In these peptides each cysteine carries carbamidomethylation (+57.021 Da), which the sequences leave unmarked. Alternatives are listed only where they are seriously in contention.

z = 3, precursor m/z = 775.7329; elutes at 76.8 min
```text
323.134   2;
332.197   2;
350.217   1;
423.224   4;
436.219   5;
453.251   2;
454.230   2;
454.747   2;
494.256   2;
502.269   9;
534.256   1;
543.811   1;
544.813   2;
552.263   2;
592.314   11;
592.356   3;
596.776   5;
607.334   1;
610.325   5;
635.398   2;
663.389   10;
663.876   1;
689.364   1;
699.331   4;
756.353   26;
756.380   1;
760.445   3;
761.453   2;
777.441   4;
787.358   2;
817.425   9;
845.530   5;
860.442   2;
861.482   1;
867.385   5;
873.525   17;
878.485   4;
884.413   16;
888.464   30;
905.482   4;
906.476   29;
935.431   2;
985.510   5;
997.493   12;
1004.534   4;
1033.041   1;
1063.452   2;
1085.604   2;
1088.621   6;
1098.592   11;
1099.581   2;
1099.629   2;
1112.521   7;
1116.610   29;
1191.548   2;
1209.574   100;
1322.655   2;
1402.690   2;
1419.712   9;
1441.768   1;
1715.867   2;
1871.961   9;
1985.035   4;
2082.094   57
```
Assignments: {"323.134": "b3-18", "423.224": "y3", "436.219": "b4-18", "454.230": "b4", "502.269": "b9^2+", "534.256": "y4-18", "552.263": "y4", "592.314": "b5-18", "592.356": "int. PIRPQ", "596.776": "y10-17^2+", "607.334": "b11^2+", "610.325": "b5", "663.389": "int. PIRPQA", "689.364": "b6-18", "699.331": "y5", "756.353": "y6", "817.425": "b7-18", "867.385": "y7-17", "878.485": "a8", "884.413": "y7", "888.464": "b8-18", "906.476": "b8", "985.510": "b9-18", "997.493": "y8", "1033.041": "y18-17^2+", "1088.621": "a10", "1099.581": "b10-17", "1112.521": "y9", "1116.610": "b10", "1191.548": "y10-18", "1209.574": "y10", "1322.655": "y11", "1402.690": "y12-17", "1419.712": "y12", "1441.768": "b13", "1715.867": "y15", "1871.961": "y16", "1985.035": "y17", "2082.094": "y18"}
Best hit: ENPIRPQAPLPDLQGFEFEK [confident]
Modifications: none; Chemical formula: C106H161N27O32; Error: -1.4 ppm; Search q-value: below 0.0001; Observed mass: 2324.177 Da; Stretches of unproven order: E1-N2, P6-A8, F18-K20

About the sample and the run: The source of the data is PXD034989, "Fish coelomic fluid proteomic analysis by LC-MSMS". Proteins were cut into peptides with trypsin. Measured on timsTOF Pro.